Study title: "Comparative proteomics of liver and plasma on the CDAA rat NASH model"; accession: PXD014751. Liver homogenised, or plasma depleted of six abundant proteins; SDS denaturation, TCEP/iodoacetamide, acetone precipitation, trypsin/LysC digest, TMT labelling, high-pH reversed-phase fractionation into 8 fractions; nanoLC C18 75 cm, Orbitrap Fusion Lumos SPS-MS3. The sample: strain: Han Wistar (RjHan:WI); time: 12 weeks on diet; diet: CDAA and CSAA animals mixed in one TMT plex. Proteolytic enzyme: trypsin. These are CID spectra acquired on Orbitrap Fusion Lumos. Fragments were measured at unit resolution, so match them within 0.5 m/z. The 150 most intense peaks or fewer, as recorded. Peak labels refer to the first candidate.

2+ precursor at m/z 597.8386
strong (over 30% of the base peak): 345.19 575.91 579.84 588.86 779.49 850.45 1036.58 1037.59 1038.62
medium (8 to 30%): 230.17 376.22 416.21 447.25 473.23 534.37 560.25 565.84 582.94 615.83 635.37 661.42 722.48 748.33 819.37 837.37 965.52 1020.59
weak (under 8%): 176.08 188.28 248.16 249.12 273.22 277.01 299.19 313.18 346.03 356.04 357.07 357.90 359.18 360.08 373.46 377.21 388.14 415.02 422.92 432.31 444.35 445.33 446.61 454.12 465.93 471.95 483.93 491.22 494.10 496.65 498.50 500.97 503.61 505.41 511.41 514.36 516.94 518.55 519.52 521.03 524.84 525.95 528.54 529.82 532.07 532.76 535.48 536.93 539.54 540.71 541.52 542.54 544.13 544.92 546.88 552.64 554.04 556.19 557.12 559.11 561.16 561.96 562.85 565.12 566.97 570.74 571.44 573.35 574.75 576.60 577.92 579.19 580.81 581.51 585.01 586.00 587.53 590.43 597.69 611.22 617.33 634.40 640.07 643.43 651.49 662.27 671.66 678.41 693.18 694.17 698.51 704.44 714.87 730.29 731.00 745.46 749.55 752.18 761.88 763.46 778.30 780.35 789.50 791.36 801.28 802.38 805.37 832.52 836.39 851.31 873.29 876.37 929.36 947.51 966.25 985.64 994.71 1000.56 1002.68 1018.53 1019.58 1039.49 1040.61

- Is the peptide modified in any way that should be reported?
  Yes, it bears a TMT 6/10/11-plex tag on the N-terminus and a TMT 6/10/11-plex tag on K8.

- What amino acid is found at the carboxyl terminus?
  Lysine (K)

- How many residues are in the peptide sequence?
  Peptide length = 8 residues.

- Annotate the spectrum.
  345.19 is b1 | 359.18 is y1-NH3 | 376.22 is y1 | 377.21 is y1 iso1 | 388.14 is a2 | 416.21 is b2 | 445.33 is a3 | 447.25 is y2 | 473.23 is b3 | 534.37 is y3 | 535.48 is y3 iso1 | 560.25 is b4 | 561.16 is b4 iso1 | 588.86 is precursor-H2O^2+ | 635.37 is y4 | 661.42 is b5 | 662.27 is b5 iso1 | 704.44 is y5-H2O | 722.48 is y5 | 730.29 is b6-H2O | 748.33 is b6 | 779.49 is y6 | 780.35 is y6 iso1 | 801.28 is b7-H2O | 802.38 is b7-H2O iso1 | 819.37 is b7 | 850.45 is y7 | 851.31 is y7 iso1

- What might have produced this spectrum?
  1. (tmt)-DAGSTSAK(tmt) 99%

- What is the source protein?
  Olfactomedin-like protein 1 (Olfml1, Q66H86), residues 167 to 174.

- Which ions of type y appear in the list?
  y1, y2, y3, y4, y5, y6 and y7.

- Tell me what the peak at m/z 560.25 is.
  Ion: b4. m/z: 560.25. Corresponds to the first 4 residues (DAGS), charge 1+.